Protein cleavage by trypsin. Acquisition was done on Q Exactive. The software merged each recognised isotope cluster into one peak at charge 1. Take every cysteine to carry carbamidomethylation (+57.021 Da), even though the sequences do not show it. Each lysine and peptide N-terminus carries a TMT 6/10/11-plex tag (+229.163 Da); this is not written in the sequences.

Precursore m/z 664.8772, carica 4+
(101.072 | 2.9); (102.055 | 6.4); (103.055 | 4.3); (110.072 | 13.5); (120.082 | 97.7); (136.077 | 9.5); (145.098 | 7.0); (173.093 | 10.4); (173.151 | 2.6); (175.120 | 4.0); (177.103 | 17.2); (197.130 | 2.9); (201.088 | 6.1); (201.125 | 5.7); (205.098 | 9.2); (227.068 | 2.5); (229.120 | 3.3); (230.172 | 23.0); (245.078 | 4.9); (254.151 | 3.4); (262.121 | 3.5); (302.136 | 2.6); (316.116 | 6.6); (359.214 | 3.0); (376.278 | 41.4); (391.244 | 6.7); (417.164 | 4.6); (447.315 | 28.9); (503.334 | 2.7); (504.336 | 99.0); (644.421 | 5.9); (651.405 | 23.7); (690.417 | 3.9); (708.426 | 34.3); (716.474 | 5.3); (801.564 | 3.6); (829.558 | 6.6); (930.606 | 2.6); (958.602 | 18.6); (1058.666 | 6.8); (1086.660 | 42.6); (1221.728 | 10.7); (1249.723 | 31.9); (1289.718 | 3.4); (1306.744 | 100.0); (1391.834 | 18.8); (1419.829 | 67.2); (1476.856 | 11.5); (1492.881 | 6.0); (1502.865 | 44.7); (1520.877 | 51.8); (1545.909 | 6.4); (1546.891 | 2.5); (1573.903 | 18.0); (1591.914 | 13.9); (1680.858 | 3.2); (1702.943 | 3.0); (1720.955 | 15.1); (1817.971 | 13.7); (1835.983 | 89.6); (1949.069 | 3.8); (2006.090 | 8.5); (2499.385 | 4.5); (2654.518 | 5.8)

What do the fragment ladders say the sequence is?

For precursor m/z 664.8772 and charge 4+: neutral mass 2655.480 Da.

y series, C-terminal end first, starting from the mass of water plus a proton (19.018):
y1 376.278: +357.260 = K(+229.16)
y2 447.315: +71.037 = A
y3 504.336: +57.021 = G
y4 651.405: +147.069 = F
y5 708.426: +57.021 = G
Final y -> MH+: 1948.06 = a gap that this step does not resolve

b series, N-terminal residue first, counted from a proton (1.007):
b1 359.214: +358.207 = E with the terminal +229.16
b2 716.474: +357.260 = K(+229.16)
b3 829.558: +113.084 = L/I
b4 958.602: +129.044 = E
b5 1086.660: +128.058 = Q
b6 1249.723: +163.063 = Y
b7 1306.744: +57.021 = G
b8 1419.829: +113.085 = L/I
b9 1520.877: +101.048 = T
b10 1591.914: +71.037 = A
b11 1720.955: +129.041 = E
b12 1835.983: +115.028 = D
b13 1949.069: +113.086 = L/I
b14 2006.090: +57.021 = G

The peptide comes out as EKIEQYGLTAEDLGFGAK, calculated mass 2655.473 Da. The steps do not tell L from I, so the letters chosen there are not shown by the ladders.

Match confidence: firm
Matched peaks: 376.278 = y(1), 447.315 = y(2), 504.336 = y(3), 651.405 = y(4), 708.426 = y(5), 359.214 = b(1), 716.474 = b(2), 829.558 = b(3), 958.602 = b(4), 1086.660 = b(5), 1249.723 = b(6), 1306.744 = b(7), 1419.829 = b(8), 1520.877 = b(9), 1591.914 = b(10), 1720.955 = b(11), 1835.983 = b(12), 1949.069 = b(13), 2006.090 = b(14), 1289.718 = b(7)-17, 1502.865 = b(9)-18, 1573.903 = b(10)-18, 1702.943 = b(11)-18, 1817.971 = b(12)-18, 801.564 = a(3), 930.606 = a(4), 1058.666 = a(5), 1221.728 = a(6), 1391.834 = a(8), 1492.881 = a(9), 145.098 = internal TA-28, 173.093 = internal TA, 177.103 = internal GF-28, 201.088 = internal AE, 201.125 = internal DL-28, 205.098 = internal GF, 227.068 = internal ED-18, 229.120 = internal DL, 245.078 = internal ED, 262.121 = internal GFG, 302.136 = internal TAE, 316.116 = internal AED, 417.164 = internal TAED, 101.072 = Q immonium, 102.055 = E immonium, 120.082 = F immonium, 136.077 = Y immonium, 230.172 = cleaved tag